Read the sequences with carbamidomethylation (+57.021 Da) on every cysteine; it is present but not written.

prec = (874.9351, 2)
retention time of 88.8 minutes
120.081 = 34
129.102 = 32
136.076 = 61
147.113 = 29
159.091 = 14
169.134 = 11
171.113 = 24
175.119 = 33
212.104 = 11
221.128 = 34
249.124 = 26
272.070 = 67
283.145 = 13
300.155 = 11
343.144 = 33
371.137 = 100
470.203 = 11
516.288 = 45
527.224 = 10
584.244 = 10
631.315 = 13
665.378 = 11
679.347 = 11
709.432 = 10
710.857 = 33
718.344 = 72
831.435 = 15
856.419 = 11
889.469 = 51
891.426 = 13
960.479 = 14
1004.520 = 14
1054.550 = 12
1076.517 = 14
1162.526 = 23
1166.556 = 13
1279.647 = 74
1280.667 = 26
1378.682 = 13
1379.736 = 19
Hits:
* CQ(-nh3)VVGGYISHYLLEK (leaning)
Precursor neutral mass: 1747.856 Da
Fragment ions: 147.11 y1, 665.38 y5, 889.47 y7, 1279.65 y11, 272.07 b2, 371.14 b3, 470.20 b4, 527.22 b5, 584.24 b6, 129.10 y1-H2O, 631.32 y11-H2O^2, 343.14 a3, 136.08 imm(Y)

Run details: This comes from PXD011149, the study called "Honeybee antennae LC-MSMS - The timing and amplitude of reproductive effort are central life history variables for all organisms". The analysed material came from Apis mellifera. Nurse bee antennae homogenized in liquid nitrogen, urea/thiourea/CHAPS lysis, trypsin digestion, high pH reversed-phase fractionation into 7 fractions; nano-LC-MS/MS on Q Exactive HF with EASY-nLC 1200; label-free quantification in PEAKS. Digestion: trypsin.